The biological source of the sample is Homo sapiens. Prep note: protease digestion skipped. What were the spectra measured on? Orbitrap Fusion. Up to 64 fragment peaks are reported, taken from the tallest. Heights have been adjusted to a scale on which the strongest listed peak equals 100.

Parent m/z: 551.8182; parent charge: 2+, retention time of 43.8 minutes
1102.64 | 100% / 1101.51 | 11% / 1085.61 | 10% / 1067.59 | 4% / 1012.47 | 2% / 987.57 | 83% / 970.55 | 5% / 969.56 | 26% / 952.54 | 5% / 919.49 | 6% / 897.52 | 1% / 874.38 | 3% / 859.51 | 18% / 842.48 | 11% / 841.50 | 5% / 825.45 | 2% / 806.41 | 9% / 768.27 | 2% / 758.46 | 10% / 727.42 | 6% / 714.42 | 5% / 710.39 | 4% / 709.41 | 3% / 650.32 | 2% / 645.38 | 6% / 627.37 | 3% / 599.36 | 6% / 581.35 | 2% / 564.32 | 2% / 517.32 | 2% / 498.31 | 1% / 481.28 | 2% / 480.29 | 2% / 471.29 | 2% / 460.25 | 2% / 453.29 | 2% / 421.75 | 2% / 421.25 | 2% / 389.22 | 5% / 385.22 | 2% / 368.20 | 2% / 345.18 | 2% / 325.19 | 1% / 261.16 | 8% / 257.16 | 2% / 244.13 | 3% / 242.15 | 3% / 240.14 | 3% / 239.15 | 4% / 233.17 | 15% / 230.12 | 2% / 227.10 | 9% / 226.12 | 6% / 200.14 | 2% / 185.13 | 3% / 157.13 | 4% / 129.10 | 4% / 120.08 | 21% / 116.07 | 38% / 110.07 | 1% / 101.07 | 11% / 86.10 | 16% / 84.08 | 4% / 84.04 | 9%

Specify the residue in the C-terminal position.
The residue is proline (P).

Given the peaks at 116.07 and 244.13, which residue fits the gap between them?
The separation is 128.06, consistent with glutamine (Q) at residue mass 128.06.

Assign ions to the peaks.
116.07 -> y1 +P; 244.13 -> y2 +Q; 345.18 -> y3 +T; 714.42 -> y6 +KQL; 842.48 -> y7 +Q; 421.75 -> y7^2; 261.16 -> b2 +FL; 389.22 -> b3 +Q; 517.32 -> b4 +K; 645.38 -> b5 +Q; 758.46 -> b6 +L; 859.51 -> b7 +T; 987.57 -> b8 +Q; 226.12 -> y2-H2O; 227.10 -> y2-NH3; 825.45 -> y7-NH3; 627.37 -> b5-H2O; 841.50 -> b7-H2O; 421.25 -> b7-H2O^2; 969.56 -> b8-H2O; 970.55 -> b8-NH3; 233.17 -> a2; 1102.64 -> precursor; 230.12 -> int. TQ; 242.15 -> int. LQ; 257.16 -> int. QK; 385.22 -> int. QKQ; 498.31 -> int. LQKQ; 84.04 -> immonium Q-NH3; 84.08 -> immonium K-NH3; 86.10 -> immonium L/I; 101.07 -> immonium Q; 120.08 -> immonium F

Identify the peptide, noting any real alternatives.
{"FLQKQLTQP": "99%"}